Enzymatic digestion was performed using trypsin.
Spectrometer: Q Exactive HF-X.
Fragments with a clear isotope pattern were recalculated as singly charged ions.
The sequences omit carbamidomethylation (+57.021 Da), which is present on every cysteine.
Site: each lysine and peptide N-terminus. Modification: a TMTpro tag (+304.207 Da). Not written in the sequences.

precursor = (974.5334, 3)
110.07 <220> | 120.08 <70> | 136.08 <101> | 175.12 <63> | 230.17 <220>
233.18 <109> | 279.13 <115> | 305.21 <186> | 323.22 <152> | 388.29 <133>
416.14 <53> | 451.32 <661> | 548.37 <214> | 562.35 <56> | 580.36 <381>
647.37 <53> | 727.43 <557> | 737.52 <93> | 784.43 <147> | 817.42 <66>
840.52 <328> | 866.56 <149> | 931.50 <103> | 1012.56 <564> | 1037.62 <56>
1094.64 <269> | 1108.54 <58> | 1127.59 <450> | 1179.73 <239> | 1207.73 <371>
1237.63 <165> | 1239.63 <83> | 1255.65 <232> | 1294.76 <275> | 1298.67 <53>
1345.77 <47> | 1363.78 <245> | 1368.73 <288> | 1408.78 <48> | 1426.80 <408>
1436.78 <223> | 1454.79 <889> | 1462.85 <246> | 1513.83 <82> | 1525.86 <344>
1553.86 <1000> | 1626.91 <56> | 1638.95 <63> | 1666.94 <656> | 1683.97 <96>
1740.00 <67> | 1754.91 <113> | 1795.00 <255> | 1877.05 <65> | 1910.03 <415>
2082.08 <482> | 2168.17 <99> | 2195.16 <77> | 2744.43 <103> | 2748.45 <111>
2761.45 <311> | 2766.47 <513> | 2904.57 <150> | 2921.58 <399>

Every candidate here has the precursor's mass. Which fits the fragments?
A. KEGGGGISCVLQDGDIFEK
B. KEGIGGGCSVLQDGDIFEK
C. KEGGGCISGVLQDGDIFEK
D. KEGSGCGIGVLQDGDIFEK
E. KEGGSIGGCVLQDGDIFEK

Answer: A
Totals of matched b and y ions: 21 for A, 18 for B, 18 for C, 17 for D and 18 for E.

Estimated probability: 99%
Peak annotations:
1553.86,b10+
1454.79,b9+
451.32,y1+
1666.94,b11+
1012.56,y6+
727.43,y3+
2082.08,b15+
1127.59,y7+
1910.03,b13+
1426.80,a9+
2921.58,precursor+
580.36,y2+
1207.73,b7+
1525.86,a10+
840.52,y4+
1368.73,y9+
1294.76,b8+
1094.64,b6+
1795.00,b12+
1179.73,a7+
1255.65,y8+
1436.78,b9-H2O+
305.21,whole tag
1237.63,y8-H2O+
866.56,b2+
737.52,b1+
2195.16,b16+
120.08,immonium F
1638.95,a11+
562.35,y2-H2O+
1037.62,b5+
416.14,int(QDGD)